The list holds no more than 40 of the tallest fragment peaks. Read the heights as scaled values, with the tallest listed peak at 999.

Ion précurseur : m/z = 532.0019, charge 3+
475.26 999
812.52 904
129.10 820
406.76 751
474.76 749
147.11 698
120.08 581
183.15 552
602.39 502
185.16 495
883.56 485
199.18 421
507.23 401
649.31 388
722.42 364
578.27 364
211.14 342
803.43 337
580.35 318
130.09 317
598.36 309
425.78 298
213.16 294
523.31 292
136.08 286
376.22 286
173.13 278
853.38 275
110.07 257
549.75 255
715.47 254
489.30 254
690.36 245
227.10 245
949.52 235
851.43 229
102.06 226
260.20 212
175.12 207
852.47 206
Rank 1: VLGINTIAPILLTQK
Certainty: secure
Calculated mass: 1592.9865 Da | Precursor error: -1.7 ppm | Cleavages seen: 9 of 14 | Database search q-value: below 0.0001 | Organism: Bacteroides intestinalis | Residues the ladder does not order: V1-L2, G3-T6, T13-Q14
Fragment assignments: y1-H2O 129.10 | y1-NH3 130.09 | y1 147.11 | a2 185.16 | b2 213.16 | y3 376.22 | y7++ 406.76 | y4 489.30 | b6-H2O 580.35 | b6 598.36 | y5 602.39 | y6 715.47 | y7 812.52 | y8 883.56

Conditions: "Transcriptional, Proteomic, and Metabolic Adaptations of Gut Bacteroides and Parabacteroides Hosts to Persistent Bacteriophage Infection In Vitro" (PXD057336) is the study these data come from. Protease used: trypsin. Recorded with HCD fragmentation (instrument: Orbitrap Exploris 480).